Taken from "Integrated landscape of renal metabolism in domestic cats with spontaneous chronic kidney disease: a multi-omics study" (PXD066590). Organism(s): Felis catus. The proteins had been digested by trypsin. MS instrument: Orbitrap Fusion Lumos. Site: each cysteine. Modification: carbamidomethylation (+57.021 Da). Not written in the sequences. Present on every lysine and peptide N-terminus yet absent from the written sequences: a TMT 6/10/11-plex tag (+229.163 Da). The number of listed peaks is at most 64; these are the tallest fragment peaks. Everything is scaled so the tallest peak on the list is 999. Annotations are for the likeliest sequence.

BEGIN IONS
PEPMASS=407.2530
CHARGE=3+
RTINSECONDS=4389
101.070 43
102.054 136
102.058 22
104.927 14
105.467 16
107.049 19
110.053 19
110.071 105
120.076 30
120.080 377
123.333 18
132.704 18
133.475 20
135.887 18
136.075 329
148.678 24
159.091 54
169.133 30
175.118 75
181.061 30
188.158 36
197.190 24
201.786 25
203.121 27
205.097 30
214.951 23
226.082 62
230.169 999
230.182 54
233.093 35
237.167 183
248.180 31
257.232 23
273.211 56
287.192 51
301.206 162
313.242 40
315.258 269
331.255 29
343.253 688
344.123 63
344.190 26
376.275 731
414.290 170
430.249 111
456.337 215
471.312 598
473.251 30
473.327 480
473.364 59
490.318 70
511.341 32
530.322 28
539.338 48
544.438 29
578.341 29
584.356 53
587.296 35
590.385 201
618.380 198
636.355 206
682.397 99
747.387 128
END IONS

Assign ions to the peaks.
376.275 y1, 473.327 y2, 237.167 y2++, 301.206 b1, 414.290 b2, 471.312 b3, 618.380 b4, 584.356 y3-H2O, 273.211 a1, 590.385 a4, 102.054 immonium E, 120.080 immonium F, 230.169 cleaved tag

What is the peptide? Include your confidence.
ALGFEPK, 0.95

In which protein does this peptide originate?
EF-hand domain-containing protein (CETN2, A0ABI7VRJ7), residues 59 to 65; it is shared, with other genes numbering 1.

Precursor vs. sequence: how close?
Since the calculated m/z is 407.2532, the error works out to -0.5 ppm.

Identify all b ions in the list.
b1, b2, b3 and b4.